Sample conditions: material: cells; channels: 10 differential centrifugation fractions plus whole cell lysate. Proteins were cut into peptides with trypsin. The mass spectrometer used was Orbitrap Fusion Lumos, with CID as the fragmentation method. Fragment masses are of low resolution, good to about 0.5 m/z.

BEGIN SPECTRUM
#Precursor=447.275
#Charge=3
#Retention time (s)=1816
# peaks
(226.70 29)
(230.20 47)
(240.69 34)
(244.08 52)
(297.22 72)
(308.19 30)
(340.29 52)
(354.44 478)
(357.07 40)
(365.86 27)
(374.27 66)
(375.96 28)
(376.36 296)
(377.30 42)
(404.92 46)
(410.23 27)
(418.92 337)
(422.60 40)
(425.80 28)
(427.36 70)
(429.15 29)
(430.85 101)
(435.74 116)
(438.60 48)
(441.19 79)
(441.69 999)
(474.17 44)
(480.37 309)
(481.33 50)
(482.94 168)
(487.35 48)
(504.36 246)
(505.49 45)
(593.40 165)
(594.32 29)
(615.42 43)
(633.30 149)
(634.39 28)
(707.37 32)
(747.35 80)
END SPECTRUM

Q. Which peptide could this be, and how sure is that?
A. (+229.16)-LHLNEQK(+229.16)
How sure: high, 98%

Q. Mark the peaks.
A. 354.44 -> b(4)++, 374.27 -> y(4)++, 376.36 -> y(1), 377.30 -> y(1) 13C, 418.92 -> b(5)++, 430.85 -> y(5)++, 441.69 -> precursor-H2O+++, 480.37 -> b(2), 481.33 -> b(2) 13C, 482.94 -> b(6)++, 487.35 -> y(2)-NH3, 504.36 -> y(2), 505.49 -> y(2) 13C, 593.40 -> b(3), 594.32 -> b(3) 13C, 615.42 -> y(3)-H2O, 633.30 -> y(3), 634.39 -> y(3) 13C, 707.37 -> b(4), 747.35 -> y(4)